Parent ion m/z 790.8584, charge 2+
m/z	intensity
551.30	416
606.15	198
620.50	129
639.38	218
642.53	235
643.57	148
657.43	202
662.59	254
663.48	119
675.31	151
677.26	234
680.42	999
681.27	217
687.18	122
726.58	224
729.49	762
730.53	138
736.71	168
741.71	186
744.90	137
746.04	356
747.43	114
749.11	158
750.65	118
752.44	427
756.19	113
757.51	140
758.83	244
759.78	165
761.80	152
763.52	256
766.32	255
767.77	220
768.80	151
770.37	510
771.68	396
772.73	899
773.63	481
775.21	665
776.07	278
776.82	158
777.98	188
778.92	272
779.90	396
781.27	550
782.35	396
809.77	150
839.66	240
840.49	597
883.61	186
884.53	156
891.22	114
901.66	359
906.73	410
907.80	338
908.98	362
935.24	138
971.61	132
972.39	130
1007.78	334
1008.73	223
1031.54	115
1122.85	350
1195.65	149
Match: EEEADTLIEQM[Oxidation]TR
P(correct): 0.99
Modified residues: oxidation on M11
Calculated monoisotopic mass: 1579.7036 Da
Bond coverage: 6 of 12
Neutral mass: 1579.702 Da
Order not fixed by the main ion series: E2-A4, Q10-R13
Fragment matches: 551.30 = y4, 657.43 = b6-H2O, 675.31 = b6, 680.42 = y5, 681.27 = y5 13C, 726.58 = y12^2, 883.61 = b8-H2O, 901.66 = b8, 906.73 = y7, 1007.78 = y8, 1008.73 = y8 13C, 1122.85 = y9

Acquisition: The sample is from Selaginella moellendorffii. Sample details: run type: fraction series; material: green tissue; extract: native protein extract, size exclusion chromatography; fraction: SEC fraction 05. Protease used: trypsin. Mass spectrometer: Orbitrap Fusion Lumos. Fragment masses are of low resolution, good to about 0.5 m/z.